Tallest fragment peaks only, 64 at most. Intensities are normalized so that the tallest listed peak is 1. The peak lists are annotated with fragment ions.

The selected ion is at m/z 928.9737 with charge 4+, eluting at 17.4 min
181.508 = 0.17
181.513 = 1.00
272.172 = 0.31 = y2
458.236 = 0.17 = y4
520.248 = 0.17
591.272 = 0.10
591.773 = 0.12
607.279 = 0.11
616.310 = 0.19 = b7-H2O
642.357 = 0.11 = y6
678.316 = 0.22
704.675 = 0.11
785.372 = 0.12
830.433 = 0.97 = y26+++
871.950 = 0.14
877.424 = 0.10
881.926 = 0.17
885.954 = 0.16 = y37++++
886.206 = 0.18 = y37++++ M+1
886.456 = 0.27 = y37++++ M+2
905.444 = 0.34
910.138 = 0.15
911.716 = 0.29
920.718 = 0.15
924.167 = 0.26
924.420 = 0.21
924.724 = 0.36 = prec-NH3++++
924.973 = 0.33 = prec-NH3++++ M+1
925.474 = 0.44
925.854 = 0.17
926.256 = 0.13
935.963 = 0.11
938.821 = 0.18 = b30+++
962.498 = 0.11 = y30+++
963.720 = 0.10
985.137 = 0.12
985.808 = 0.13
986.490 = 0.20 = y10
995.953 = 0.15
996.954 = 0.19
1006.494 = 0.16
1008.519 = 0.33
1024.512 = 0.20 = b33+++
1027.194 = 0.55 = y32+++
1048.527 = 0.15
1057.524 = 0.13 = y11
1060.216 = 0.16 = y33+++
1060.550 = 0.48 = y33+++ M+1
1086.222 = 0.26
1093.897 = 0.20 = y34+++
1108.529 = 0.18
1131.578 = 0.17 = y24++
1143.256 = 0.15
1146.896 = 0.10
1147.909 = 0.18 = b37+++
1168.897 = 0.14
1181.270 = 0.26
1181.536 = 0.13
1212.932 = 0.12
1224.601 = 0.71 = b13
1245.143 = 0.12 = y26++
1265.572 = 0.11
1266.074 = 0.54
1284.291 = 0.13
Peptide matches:
#1 ATGGFTVGHAPLDARPPVRSELGSPGAGASGAEALGEPR: very likely, 90%
Modifications: none; Molecular formula: C159H254N50O53; Bond coverage: 13 of 38; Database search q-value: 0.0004; Neutral mass: 3711.866 Da; Order not shown by the fragments: A1-T2, G3-F5, G8-H9, A10-D13, A14-R15, P16-G28, G31-E33, A34-L35, G36-E37, P38-R39

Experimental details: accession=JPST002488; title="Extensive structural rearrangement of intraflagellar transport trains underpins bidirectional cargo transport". Taxonomy: Chlamydomonas reinhardtii. The sample: strain: CC-4422 (dhc1b-3, mt+); genotype: dhc1b-3 temperature-sensitive dynein-2 heavy chain mutant; material: cilia; treatment: 34 °C for 10 hours, in situ DSSO cross-linking; medium: Tris-acetate-phosphate (TAP); extract: DSSO cross-linked peptides, size exclusion chromatography fraction; fraction: SEC A4. Enzymatic digestion was performed using trypsin. For these measurements the instrument was Orbitrap Eclipse.